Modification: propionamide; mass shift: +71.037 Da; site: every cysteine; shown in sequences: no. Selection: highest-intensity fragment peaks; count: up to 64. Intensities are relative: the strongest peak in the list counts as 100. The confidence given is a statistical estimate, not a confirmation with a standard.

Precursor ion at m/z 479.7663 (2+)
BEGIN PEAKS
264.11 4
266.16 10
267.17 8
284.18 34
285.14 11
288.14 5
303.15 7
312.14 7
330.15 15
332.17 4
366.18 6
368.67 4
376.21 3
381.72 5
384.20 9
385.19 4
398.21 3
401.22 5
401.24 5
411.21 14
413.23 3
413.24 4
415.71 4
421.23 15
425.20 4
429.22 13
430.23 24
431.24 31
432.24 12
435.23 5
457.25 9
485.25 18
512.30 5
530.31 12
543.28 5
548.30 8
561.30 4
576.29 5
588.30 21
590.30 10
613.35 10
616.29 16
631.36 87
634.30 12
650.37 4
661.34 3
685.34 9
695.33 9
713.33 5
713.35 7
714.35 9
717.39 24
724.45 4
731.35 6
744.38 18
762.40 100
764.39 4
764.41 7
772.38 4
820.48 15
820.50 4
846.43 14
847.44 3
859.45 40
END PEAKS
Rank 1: VPMTVFHK
How sure: 0.99
Chemical formula: C45H71N11O10S; Calculated mass: 957.5106 Da; Error: +7.8 ppm; Explained intensity: 60%; Bonds covered: 6 of 7; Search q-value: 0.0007; From protein: Prolyl endopeptidase-like (PREPL, Q4J6C6); Position in protein: 456-463; Precursor neutral mass: 957.518 Da; Cleavage: one end was not made by the enzyme; Residues the ladder does not order: H7-K8
Ions assigned: 266.16 = y2-H2O | 284.18 = y2 | 285.14 = internal-FH | 330.15 = internal-PMT | 332.17 = internal-MTV | 384.20 = internal-VFH | 411.21 = b4-H2O | 421.23 = y7-H2O 2+ | 429.22 = b4 | 430.23 = y7 2+ | 431.24 = y3 | 485.25 = internal-TVFH | 530.31 = y4 | 576.29 = internal-PMTVF | 613.35 = y5-H2O | 631.36 = y5 | 713.35 = internal-PMTVFH | 744.38 = y6-H2O | 762.40 = y6 | 859.45 = y7

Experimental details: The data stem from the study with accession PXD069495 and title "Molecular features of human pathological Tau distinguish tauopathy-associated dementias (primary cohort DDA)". This sample is of Homo sapiens origin. Experimental condition: material: cerebral cortex; clinical group: Alzheimer disease; extract: sarkosyl-insoluble fraction. Cleavage enzyme: trypsin. Which instrument? timsTOF Pro.